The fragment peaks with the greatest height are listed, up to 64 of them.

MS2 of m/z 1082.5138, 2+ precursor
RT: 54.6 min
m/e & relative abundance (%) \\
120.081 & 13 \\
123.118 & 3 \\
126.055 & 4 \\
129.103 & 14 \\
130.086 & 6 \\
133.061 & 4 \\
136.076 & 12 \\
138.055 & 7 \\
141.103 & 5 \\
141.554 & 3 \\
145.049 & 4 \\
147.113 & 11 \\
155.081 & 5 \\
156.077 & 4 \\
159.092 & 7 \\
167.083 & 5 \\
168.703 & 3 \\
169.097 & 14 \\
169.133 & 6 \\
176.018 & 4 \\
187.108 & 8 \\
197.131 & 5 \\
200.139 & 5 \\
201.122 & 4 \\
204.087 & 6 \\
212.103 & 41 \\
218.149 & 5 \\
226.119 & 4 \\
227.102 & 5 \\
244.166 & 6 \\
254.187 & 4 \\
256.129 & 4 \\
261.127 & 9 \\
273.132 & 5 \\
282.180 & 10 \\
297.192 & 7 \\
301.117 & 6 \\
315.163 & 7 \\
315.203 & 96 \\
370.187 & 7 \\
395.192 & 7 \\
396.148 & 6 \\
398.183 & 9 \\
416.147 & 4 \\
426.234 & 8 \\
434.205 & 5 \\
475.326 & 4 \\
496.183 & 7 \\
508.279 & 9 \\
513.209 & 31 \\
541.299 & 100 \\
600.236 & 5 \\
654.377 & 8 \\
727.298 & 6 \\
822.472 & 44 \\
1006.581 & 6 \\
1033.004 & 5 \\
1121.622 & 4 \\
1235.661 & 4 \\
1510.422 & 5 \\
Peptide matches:
1. DSPNWDVDNDALPAIPEPAK, firm, 99%
Formula: C95H142N24O34; Error: +0.5 ppm; Explained intensity: 73%; Bonds covered: 10 of 19; From protein: 1,3-beta-glucanosyltransferase (NFIA_033470, A1CYG1)
Ions assigned: y1-H2O 129.103 | y1-NH3 130.086 | int PA-CO 141.103 | y1 147.113 | immonium W 159.092 | int PA 169.097 | y2-H2O 200.139 | y2-NH3 201.122 | int PN 212.103 | y2 218.149 | int PE 227.102 | int ALP 282.180 | y3-H2O 297.192 | int NDA 301.117 | y3 315.203 | int PEPA 395.192 | b4-H2O 396.148 | int PNW 398.183 | y4-H2O 426.234 | int PAIPE 508.279 | int PNWD 513.209 | y5 541.299 | b5 600.236 | y6 654.377 | y8 822.472 | y10 1006.581 | y11 1121.622 | y12 1235.661

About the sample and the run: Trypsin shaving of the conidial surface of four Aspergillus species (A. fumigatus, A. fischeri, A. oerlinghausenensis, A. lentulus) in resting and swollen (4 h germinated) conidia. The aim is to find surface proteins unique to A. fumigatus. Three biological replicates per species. Sample details: material: conidial surface peptides (trypsin shaving); medium: potato dextrose agar. Proteins were proteolysed with trypsin. What were the spectra measured on? Q Exactive HF.